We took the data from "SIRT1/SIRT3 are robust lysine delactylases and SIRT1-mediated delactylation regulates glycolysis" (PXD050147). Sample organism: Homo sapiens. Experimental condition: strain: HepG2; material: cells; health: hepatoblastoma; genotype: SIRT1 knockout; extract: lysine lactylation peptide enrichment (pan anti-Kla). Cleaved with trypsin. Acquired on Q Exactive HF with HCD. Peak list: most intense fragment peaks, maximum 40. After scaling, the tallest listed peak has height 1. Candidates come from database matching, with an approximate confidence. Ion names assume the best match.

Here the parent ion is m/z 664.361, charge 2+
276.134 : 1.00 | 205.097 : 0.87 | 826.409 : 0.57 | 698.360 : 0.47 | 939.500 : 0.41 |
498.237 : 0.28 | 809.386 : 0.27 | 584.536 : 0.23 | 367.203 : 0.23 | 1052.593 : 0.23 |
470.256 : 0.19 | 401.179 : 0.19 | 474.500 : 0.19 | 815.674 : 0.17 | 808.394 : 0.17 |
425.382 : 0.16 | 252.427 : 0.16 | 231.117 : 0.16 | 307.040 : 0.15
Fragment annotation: y3 (367.203); y4 (498.237); y5 (698.360); y6 (826.409); y7 (939.500); y7^2+ (470.256); y8 (1052.593); b2 (205.097); b3 (276.134); y6-17 (809.386)
Candidate peptides:
1. GFALLQK[Lactyl]MGYK | high, 90%
Formula: C62H98N14O16S | Bonds covered: 7 of 10 | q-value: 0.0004 | Protein match: G patch domain-containing protein 11 (GPATCH11, Q8N954) | Protein positions: 99-109 | Taxon: Homo sapiens | Residues the ladder does not order: G1-F2, G9-K11